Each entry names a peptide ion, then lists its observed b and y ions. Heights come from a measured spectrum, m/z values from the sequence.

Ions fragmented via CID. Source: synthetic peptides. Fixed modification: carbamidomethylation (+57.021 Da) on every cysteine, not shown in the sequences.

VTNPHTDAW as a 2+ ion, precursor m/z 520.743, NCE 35
201.12 (330) "b2";
205.10 (330) "y1";
276.13 (110) "y2";
315.17 (60) "b3";
391.16 (20) "y3";
412.22 (50) "b4";
418.70 (40) "b8²⁺";
420.69 (90) "y7²⁺";
471.21 (170) "y8²⁺";
492.21 (80) "y4";
549.28 (100) "b5";
629.27 (210) "y5";
650.33 (40) "b6";
726.32 (600) "y6";
765.35 (140) "b7";
836.39 (760) "b8";
840.36 (1000) "y7";
941.41 (180) "y8"

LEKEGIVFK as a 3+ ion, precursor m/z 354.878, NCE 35
147.11 (214) "y1";
197.13 (262) "y3²⁺";
243.13 (214) "b2";
250.64 (48) "b4²⁺";
253.67 (71) "y4²⁺";
279.15 (48) "b5²⁺";
282.18 (24) "y5²⁺";
294.18 (286) "y2";
335.69 (428) "b6²⁺";
346.70 (357) "y6²⁺";
371.23 (143) "b3";
385.23 (48) "b7²⁺";
393.25 (643) "y3";
410.75 (833) "y7²⁺";
458.76 (167) "b8²⁺";
475.27 (1000) "y8²⁺";
500.27 (48) "b4";
506.33 (48) "y4";
557.29 (48) "b5";
563.36 (119) "y5";
670.38 (71) "b6";
692.40 (48) "y6"

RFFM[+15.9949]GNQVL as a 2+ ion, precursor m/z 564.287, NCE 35
231.17 (30) "y2";
449.21 (190) "b7²⁺";
451.25 (30) "b3";
498.74 (1000) "b8²⁺";
530.29 (10) "y5";
598.28 (30) "b4";
677.33 (20) "y6";
769.35 (20) "b6";
897.40 (130) "b7";
996.47 (20) "b8"

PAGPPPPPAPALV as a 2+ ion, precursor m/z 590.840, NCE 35
226.12 (33) "b3";
231.17 (100) "y2";
399.26 (666) "y4";
420.22 (167) "b5";
470.30 (33) "y5";
517.28 (267) "b6";
567.35 (167) "y6";
614.33 (67) "b7";
664.40 (167) "y7";
761.46 (200) "y8";
782.42 (1000) "b9";
858.51 (33) "y9";
950.51 (666) "b11";
955.56 (67) "y10";
1063.59 (133) "b12"